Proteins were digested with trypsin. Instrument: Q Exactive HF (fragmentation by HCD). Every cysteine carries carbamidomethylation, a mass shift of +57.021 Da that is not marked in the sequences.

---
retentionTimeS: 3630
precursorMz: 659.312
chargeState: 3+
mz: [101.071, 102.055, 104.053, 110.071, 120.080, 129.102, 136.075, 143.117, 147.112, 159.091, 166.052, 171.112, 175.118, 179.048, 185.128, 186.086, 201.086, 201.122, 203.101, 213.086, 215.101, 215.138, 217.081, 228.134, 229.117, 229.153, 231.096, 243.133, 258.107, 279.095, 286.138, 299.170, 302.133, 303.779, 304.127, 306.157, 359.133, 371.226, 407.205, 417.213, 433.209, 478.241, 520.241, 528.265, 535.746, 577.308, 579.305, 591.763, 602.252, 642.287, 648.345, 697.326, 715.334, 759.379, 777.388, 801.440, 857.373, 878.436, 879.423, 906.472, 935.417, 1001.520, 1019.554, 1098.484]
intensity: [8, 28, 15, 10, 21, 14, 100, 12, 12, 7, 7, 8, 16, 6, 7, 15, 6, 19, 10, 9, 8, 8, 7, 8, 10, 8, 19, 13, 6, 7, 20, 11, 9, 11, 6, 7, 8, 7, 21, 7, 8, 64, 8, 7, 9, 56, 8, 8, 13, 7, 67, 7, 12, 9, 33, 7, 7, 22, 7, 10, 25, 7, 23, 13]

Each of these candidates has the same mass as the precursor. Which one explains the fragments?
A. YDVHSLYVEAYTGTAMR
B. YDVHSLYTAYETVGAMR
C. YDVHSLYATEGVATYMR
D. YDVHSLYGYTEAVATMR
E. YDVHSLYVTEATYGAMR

Chosen: D (YDVHSLYGYTEAVATMR). Totals of matched b and y ions: 6 for A, 5 for B, 5 for C, 13 for D and 5 for E.

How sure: high
Assigned peaks: 102.06 = immonium E | 104.05 = immonium M | 110.07 = immonium H | 136.08 = immonium Y | 143.12 = int. AV-28 | 171.11 = int. AV | 175.12 = y1 | 201.09 = int. EA | 201.12 = int. SL | 203.10 = int. TE-28 | 213.09 = int. TE-18 | 215.10 = int. DV | 231.10 = int. TE | 279.10 = b2 | 302.13 = int. TEA | 306.16 = y2 | 407.21 = y3 | 478.24 = y4 | 577.31 = y5 | 602.25 = b5 | 648.35 = y6 | 697.33 = b6-18 | 715.33 = b6 | 759.38 = y7-18 | 777.39 = y7 | 878.44 = y8 | 935.42 = b8 | 1098.48 = b9